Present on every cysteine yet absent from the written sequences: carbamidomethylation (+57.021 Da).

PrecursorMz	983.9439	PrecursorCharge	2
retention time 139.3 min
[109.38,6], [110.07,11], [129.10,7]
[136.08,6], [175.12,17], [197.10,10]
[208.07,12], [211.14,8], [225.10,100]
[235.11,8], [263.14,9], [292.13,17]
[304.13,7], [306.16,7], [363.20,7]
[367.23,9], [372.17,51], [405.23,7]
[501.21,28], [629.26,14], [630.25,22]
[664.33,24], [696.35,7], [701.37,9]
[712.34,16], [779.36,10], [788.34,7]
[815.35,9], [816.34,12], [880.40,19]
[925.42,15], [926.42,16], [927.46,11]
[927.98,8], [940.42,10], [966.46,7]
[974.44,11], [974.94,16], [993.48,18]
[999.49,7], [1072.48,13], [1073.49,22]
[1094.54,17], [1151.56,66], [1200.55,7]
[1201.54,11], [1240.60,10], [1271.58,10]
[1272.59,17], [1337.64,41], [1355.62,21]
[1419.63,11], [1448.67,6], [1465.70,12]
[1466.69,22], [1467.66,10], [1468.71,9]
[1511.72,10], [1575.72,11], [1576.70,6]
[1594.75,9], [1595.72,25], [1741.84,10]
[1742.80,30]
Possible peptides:
1. SHFEQ[+0.9840]WGTLTDCVVMR (99%)
Mods: deamidation on Q5
Elemental formula: C85H127N23O27S2
Calculated mass: 1965.8713 Da
Precursor mass error: +1.0 ppm
Backbone bonds with an ion: 14 of 15
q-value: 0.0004
Precursor neutral mass: 1965.873 Da
Residues the ladder does not order: C12-V13
Annotated peaks: 175.12 (y1); 306.16 (y2); 405.23 (y3); 664.33 (y5); 779.36 (y6); 880.40 (y7); 993.48 (y8); 1094.54 (y9); 1151.56 (y10); 1337.64 (y11); 1466.69 (y12); 1595.72 (y13); 1742.80 (y14); 940.42 (y15++); 225.10 (b2); 372.17 (b3); 501.21 (b4); 630.25 (b5); 816.34 (b6); 1448.67 (y12-H2O); 197.10 (a2); 788.34 (a6); 974.94 (parent-H2O++); 110.07 (imm(H))

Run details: The sample: organism: Gallus gallus; fraction: high-pH fraction 7. The sample was digested using trypsin. The mass spectrometer used was Q Exactive, with HCD as the fragmentation method.